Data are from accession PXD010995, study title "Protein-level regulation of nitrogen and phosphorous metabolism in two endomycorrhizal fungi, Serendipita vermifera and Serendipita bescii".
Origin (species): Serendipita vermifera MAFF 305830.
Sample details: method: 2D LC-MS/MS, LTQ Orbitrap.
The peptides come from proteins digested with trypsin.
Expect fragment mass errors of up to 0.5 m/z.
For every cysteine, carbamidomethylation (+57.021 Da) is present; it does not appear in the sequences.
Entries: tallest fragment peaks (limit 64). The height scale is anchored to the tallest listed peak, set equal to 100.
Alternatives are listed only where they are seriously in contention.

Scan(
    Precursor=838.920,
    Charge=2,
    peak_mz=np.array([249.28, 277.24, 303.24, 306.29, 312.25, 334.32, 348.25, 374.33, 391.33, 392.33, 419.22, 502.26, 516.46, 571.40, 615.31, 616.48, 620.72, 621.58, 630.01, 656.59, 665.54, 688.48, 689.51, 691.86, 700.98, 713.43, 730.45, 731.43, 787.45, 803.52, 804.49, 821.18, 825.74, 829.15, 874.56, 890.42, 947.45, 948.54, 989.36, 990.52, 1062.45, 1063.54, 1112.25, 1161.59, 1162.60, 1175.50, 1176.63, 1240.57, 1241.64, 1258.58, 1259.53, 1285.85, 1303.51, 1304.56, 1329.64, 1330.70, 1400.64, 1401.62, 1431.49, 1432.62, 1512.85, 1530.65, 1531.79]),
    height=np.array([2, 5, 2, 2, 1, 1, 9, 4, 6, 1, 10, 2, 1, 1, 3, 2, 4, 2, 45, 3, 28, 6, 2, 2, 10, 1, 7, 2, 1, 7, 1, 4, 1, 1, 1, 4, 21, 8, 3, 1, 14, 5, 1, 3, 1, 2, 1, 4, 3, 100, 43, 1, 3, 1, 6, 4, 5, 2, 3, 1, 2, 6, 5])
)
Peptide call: LYAAPVDGSDWQQVK
Confidence: near certain
Mods: none
Calculated mass: 1675.8206 Da
Backbone bonds with an ion: 12 of 14
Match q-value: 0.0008
Species: Serendipita vermifera
Measured neutral mass: 1675.825 Da
Order not fixed by the main ion series: L1-Y2, Q13-V14
Fragment matches: b2 277.24; b3 348.25; y3 374.33; a4 391.33; b4 419.22; y4 502.26; b6 615.31; y11++ 630.01; y12++ 665.54; y5 688.48; y5 13C 689.51; y13++ 700.98; b7 730.45; b7 13C 731.43; y6 803.52; y6 13C 804.49; y7 890.42; y8 947.45; y8 13C 948.54; b10 989.36; b10 13C 990.52; y9 1062.45; y9 13C 1063.54; y10 1161.59; y10 13C 1162.60; b11 1175.50; b11 13C 1176.63; y11-H2O 1240.57; y11 1258.58; y11 13C 1259.53; b12 1303.51; b12 13C 1304.56; y12 1329.64; y12 13C 1330.70; y13 1400.64; y13 13C 1401.62; b14-H2O 1512.85; b14 1530.65; b14 13C 1531.79